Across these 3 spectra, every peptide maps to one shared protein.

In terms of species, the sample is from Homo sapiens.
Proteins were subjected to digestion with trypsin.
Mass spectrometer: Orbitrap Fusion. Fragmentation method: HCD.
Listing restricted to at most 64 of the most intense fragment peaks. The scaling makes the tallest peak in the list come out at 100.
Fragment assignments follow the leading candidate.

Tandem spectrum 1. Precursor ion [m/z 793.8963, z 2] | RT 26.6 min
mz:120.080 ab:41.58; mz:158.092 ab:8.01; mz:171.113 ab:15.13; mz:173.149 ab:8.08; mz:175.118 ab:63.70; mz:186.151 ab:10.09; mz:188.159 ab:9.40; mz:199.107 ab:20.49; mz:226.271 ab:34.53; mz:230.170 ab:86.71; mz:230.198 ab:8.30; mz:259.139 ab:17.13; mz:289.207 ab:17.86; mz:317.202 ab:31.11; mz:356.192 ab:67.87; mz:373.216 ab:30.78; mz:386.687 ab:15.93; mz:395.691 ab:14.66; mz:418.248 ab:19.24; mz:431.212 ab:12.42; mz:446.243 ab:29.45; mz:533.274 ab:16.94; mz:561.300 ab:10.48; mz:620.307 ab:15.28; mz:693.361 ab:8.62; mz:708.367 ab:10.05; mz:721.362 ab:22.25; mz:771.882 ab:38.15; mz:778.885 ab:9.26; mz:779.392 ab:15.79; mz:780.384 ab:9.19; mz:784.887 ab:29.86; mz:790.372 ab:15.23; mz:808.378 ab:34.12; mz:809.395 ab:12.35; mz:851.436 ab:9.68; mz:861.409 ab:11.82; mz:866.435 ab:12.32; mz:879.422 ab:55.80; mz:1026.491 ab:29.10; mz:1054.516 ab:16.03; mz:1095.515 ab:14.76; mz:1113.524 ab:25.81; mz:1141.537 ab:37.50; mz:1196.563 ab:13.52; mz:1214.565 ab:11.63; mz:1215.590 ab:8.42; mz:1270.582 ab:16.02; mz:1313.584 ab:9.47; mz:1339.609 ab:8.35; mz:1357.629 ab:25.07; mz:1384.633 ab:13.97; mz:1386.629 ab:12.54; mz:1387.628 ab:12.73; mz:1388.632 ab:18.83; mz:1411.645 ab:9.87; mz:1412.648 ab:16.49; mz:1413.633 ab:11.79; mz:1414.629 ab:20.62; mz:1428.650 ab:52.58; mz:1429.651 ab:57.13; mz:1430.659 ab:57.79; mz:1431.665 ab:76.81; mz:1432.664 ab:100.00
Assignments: 175.118 [y1], 373.216 [y3], 561.300 [y5], 708.367 [y6], 779.392 [y7], 866.435 [y8], 1054.516 [y10], 1141.537 [y11], 1270.582 [y12], 317.202 [b1], 446.243 [b2], 533.274 [b3], 620.307 [b4], 721.362 [b5], 808.378 [b6], 879.422 [b7], 1026.491 [b8], 1113.524 [b9], 1214.565 [b10], 1412.648 [b12], 158.092 [y1-NH3], 259.139 [y2-NH3], 356.192 [y3-NH3], 790.372 [b6-H2O], 861.409 [b7-H2O], 1095.515 [b9-H2O], 1196.563 [b10-H2O], 289.207 [a1], 418.248 [a2], 693.361 [a5], 784.887 [precursor-H2O^2+], 171.113 [int. TP-CO], 199.107 [int. TP], 120.080 [imm. F], 230.170 [intact tag]
Interpretation: (+229.16)-SESSTSAFSTPTR - 99%

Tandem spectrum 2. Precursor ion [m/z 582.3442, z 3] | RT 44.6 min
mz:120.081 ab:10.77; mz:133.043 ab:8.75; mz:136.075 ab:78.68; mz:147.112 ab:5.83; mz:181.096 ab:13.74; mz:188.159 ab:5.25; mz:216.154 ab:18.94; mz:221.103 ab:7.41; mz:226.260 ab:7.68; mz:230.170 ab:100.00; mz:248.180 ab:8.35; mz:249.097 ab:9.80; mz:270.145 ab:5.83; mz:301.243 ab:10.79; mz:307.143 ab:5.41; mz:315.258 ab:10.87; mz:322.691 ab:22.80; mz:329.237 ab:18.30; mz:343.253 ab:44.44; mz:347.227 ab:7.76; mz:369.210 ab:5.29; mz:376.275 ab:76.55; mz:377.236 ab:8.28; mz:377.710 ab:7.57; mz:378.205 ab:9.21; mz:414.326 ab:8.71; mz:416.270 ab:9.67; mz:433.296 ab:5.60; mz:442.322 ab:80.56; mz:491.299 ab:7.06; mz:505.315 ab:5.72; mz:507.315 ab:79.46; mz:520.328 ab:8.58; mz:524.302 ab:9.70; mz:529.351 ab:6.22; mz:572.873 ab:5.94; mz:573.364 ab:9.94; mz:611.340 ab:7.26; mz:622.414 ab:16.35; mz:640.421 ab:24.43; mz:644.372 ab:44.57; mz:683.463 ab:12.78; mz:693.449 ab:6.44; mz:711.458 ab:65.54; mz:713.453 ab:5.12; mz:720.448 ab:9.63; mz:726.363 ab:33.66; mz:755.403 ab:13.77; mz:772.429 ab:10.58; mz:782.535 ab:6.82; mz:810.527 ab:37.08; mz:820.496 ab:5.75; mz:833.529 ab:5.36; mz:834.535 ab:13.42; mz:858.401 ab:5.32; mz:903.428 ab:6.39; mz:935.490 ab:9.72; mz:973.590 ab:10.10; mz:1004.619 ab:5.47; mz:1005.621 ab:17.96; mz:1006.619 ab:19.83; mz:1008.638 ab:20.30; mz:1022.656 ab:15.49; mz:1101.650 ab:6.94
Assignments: 376.275 [y1], 507.315 [y2], 644.372 [y3], 322.691 [y3^2+], 772.429 [y4], 935.490 [y5], 343.253 [b1], 442.322 [b2], 640.421 [b4], 711.458 [b5], 810.527 [b6], 973.590 [b7], 1101.650 [b8], 755.403 [y4-NH3], 378.205 [y4-NH3^2+], 622.414 [b4-H2O], 693.449 [b5-H2O], 611.340 [b9-NH3^2+], 315.258 [a1], 414.326 [a2], 683.463 [a5], 782.535 [a6], 270.145 [int. PTA], 369.210 [int. VPTA], 136.075 [imm. Y], 230.170 [intact tag]
Interpretation: (+229.16)-LVPTAVYQHMK(+229.16) - 99%

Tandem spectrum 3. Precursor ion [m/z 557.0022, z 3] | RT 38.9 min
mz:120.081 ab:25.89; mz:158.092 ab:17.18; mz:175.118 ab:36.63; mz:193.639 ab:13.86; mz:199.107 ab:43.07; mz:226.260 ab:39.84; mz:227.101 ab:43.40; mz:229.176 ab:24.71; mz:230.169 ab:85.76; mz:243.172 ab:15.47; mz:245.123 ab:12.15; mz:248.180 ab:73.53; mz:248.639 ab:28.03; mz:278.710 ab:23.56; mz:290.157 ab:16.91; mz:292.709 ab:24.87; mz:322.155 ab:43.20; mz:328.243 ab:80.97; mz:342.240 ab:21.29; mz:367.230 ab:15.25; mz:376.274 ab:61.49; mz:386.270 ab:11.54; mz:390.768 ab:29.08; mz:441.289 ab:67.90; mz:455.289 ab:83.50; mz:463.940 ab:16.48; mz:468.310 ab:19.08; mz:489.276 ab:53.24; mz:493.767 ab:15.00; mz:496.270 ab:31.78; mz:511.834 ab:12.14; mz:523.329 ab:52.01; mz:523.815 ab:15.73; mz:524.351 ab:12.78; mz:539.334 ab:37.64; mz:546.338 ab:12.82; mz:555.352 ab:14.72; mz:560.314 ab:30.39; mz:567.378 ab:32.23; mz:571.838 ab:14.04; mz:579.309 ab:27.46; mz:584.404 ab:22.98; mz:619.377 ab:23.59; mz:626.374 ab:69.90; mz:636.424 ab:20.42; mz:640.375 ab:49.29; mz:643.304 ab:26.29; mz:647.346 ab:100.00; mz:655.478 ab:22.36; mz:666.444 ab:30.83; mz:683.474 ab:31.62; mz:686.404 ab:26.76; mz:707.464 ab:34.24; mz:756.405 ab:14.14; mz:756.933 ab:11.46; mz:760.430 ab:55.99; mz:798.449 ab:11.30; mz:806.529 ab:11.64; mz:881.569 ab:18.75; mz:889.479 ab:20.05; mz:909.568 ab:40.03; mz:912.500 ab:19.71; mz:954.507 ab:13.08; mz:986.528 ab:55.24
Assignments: 175.118 [y1], 489.276 [y5], 560.314 [y6], 647.346 [y7], 760.430 [y8], 889.479 [y9], 986.528 [y10], 493.767 [y10^2+], 386.270 [b1], 193.639 [b1^2+], 243.172 [b2^2+], 584.404 [b3], 292.709 [b3^2+], 683.474 [b4], 342.240 [b4^2+], 390.768 [b5^2+], 909.568 [b6], 455.289 [b6^2+], 511.834 [b7^2+], 555.352 [b8^2+], 619.377 [b10^2+], 158.092 [y1-NH3], 245.123 [y2-NH3], 468.310 [b2-NH3], 567.378 [b3-NH3], 666.444 [b4-NH3], 546.338 [b8-H2O^2+], 655.478 [a4], 199.107 [int. PE-CO], 227.101 [int. PE], 230.169 [intact tag]
Interpretation: (+229.16)-RVVVPELSAGVASR - 99%

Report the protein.
PH-interacting protein (PHIP, Q8WWQ0).